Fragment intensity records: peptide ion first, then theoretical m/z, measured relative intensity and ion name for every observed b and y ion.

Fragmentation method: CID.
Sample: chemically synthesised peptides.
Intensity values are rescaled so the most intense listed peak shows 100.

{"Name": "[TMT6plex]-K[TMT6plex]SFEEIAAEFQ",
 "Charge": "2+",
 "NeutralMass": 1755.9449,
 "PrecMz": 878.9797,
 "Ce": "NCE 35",
 "mz": [294.145,540.310,587.428,596.853,632.371,667.890,674.460,732.411,805.945,807.388,821.529,950.571,1079.614,1192.698,1263.735,1334.772,1463.815,1610.883],
 "relInt": [3,14,2,16,33,33,2,100,62,3,2,3,5,7,7,4,7,1],
 "ion": ["y_2","b_5++","b_1","b_6++","b_7++","b_8++","b_2","b_9++","b_10++","y_7","b_3","b_4","b_5","b_6","b_7","b_8","b_9","b_10"]}

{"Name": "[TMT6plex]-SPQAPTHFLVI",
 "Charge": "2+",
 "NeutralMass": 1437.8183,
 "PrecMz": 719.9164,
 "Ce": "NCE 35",
 "mz": [474.759,542.314,548.293,604.835,613.351,654.369,710.403,811.451,826.482,948.510],
 "relInt": [10,1,36,75,4,100,3,3,2,3],
 "ion": ["b_7++","b_3","b_8++","b_9++","b_4","b_10++","b_5","b_6","y_7","b_7"]}

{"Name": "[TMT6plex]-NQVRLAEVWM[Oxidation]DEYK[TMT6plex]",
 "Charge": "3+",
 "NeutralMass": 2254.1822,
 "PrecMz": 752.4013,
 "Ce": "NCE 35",
 "mz": [376.276,520.806,539.339,570.340,663.380,668.382,736.898,783.409,794.411,858.932,1040.605],
 "relInt": [50,75,50,50,50,100,50,50,100,50,25],
 "ion": ["y_1","b_7++","y_2","b_8++","b_9++","y_3","b_10++","y_4","b_11++","b_12++","b_7"]}

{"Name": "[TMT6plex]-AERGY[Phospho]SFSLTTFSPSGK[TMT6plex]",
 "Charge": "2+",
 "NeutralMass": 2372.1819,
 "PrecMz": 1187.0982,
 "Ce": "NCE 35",
 "mz": [376.276,617.382,704.414,851.482,952.530,1053.578,1120.503],
 "relInt": [2,2,2,100,1,1,1],
 "ion": ["y_1","y_4","y_5","y_6","y_7","y_8","b_7"]}

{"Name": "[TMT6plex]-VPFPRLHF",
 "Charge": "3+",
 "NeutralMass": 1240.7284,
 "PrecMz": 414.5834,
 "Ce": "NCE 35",
 "mz": [166.086,286.669,303.145,329.239,335.195,426.291,457.256,470.303,538.832,572.330,573.360,669.383,670.413],
 "relInt": [17,1,4,44,9,2,8,33,100,4,11,19,9],
 "ion": ["y_1","y_4++","y_2","b_1","y_5++","b_2","y_7++","b_6++","b_7++","y_4","b_3","y_5","b_4"]}

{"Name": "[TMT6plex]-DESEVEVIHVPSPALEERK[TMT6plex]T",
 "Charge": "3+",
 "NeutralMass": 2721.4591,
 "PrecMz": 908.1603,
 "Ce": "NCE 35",
 "mz": [345.197,446.258,474.240,561.272,586.845,630.361,633.424,634.322,678.888,683.856,690.314,728.422,762.467,775.899,789.383,796.952,853.494,859.944,891.510,918.425,967.549,981.007,1017.494,1045.528,1081.605,1123.579,1125.121,1130.578,1172.684,1189.642,1259.716,1267.637,1356.768,1366.705,1455.837,1592.896],
 "relInt": [4,1,3,2,3,1,6,49,34,23,13,13,5,1,11,14,9,1,1,29,3,3,45,2,2,1,6,57,6,3,3,7,100,7,8,3],
 "ion": ["b_1","y_5++","b_2","b_3","y_8++","y_9++","y_3","b_9++","y_10++","b_10++","b_4","y_11++","y_4","b_12++","b_5","y_12++","y_13++","b_14++","y_5","b_6","y_15++","b_16++","b_7","b_17++","y_17++","b_18++","y_18++","b_8","y_8","y_19++","y_9","b_9","y_10","b_10","y_11","y_12"]}

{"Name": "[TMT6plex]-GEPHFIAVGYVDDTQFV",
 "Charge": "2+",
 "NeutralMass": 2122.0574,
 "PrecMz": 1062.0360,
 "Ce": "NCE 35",
 "mz": [393.213,416.234,494.261,513.287,540.806,569.316,609.288,650.346,700.382,724.315,757.896,797.414,805.896,815.409,823.383,854.422,865.933,910.498,929.962,981.536,986.447,1003.497,1043.468,1080.604,1137.625,1142.536,1213.573,1300.689,1326.658,1399.757,1473.726,1514.784,1629.811,1707.838,1730.859],
 "relInt": [2,16,1,2,9,18,1,30,13,2,26,33,3,43,7,11,15,63,100,71,10,70,47,68,16,8,8,23,4,22,3,9,10,13,4],
 "ion": ["y_3","b_2","y_4","b_3","b_8++","b_9++","y_5","b_4","b_11++","y_6","b_12++","b_5","y_14++","b_13++","y_7","y_15++","b_14++","b_6","b_15++","b_7","y_8","b_16++","y_9","b_8","b_9","y_10","y_11","b_10","y_12","b_11","y_13","b_12","b_13","y_15","b_14"]}

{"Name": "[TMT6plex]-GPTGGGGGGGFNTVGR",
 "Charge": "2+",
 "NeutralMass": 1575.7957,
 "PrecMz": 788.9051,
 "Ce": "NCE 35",
 "mz": [232.140,287.192,331.209,384.244,404.209,432.257,461.230,485.292,489.741,518.252,542.314,546.299,597.286,599.335,645.813,656.357,693.368,713.378,750.389,770.399,807.411,827.421,864.432,884.442,921.454,978.475,1031.511,1035.497,1092.518,1145.554,1193.566,1246.601,1290.619,1345.670,1402.691],
 "relInt": [4,27,13,3,3,19,5,22,4,3,19,12,10,19,22,28,19,39,68,100,13,56,17,47,28,30,33,36,51,23,12,45,49,12,56],
 "ion": ["y_2","b_1","y_3","b_2","y_8++","y_4","y_10++","b_3","y_11++","y_12++","b_4","y_5","y_14++","b_5","y_15++","b_6","y_6","b_7","y_7","b_8","y_8","b_9","y_9","b_10","y_10","y_11","b_11","y_12","y_13","b_12","y_14","b_13","y_15","b_14","b_15"]}